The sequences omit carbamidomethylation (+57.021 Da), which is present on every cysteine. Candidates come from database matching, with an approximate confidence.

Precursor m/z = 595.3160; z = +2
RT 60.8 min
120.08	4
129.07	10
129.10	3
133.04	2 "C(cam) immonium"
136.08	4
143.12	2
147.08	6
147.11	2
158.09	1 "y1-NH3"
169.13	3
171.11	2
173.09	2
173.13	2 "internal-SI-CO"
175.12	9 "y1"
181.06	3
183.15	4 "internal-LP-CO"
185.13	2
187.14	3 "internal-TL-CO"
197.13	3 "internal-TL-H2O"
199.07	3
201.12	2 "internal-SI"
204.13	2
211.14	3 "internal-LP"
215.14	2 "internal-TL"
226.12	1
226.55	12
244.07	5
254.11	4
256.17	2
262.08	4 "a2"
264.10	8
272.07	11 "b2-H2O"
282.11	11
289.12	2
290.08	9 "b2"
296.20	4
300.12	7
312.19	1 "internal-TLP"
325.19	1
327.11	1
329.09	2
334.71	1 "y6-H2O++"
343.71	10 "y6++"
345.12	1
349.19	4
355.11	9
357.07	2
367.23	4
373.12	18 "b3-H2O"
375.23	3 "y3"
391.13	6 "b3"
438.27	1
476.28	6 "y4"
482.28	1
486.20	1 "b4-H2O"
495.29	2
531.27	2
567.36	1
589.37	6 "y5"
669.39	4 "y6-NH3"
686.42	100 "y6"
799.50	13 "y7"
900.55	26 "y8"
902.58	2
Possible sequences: {"ECTLPLTSIR": "confident, 99%"}
Mods: only the fixed ones; Molecular formula: C50H88N14O17S; Monoisotopic mass: 1188.6173 Da; Matched intensity: 64%; From protein: CoA transferase subunit B (CBS1_00050, A0AAE5XDL9); Location: 155-164; Precursor neutral mass: 1188.617 Da; Order not shown by the fragments: E1-C2, S8-I9

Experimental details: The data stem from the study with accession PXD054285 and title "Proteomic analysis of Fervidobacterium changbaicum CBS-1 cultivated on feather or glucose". The sample comes from Fervidobacterium changbaicum. The sample: strain: CBS-1; genome: CP026721. The protein sample was treated with trypsin for digestion. What were the spectra measured on? Orbitrap Exploris 480.